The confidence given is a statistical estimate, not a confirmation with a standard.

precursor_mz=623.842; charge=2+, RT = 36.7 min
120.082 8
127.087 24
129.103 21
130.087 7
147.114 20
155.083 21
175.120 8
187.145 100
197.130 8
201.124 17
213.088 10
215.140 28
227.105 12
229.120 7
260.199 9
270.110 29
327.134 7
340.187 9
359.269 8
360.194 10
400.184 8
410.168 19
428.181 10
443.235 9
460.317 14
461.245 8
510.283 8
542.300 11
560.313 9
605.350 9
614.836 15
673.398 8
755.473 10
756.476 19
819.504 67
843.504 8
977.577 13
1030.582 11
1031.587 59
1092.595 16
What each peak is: {"147.114": "y1", "260.199": "y2", "359.269": "y3", "460.317": "y4", "819.504": "y7", "977.577": "y9", "1092.595": "y10", "155.083": "b2", "270.110": "b3", "327.134": "b4", "428.181": "b5", "129.103": "y1-H2O", "130.087": "y1-NH3", "410.168": "b5-H2O", "127.087": "a2", "400.184": "a5", "614.836": "precursor-H2O^2", "201.124": "int. VT", "213.088": "int. PD", "360.194": "int. PYV", "461.245": "int. TPYV", "560.313": "int. PYVTV", "673.398": "int. PYVTVL"}
Hits:
  GPDGTPYVTVLK | very high, 99%
Molecular formula: C57H91N13O18
Monoisotopic mass: 1245.6605 Da
Share of listed intensity explained: 53%
Bonds covered: 8 of 11
Observed mass: 1245.669 Da
Termini: one end was not made by the enzyme
Order not shown by the fragments: G1-P2, P6-V8

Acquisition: Experimental condition: run type: standard; material: synthetic tryptic peptide pool. Fragmentation by HCD; spectra measured on Orbitrap Fusion ETD. The sample consists of synthetic peptides.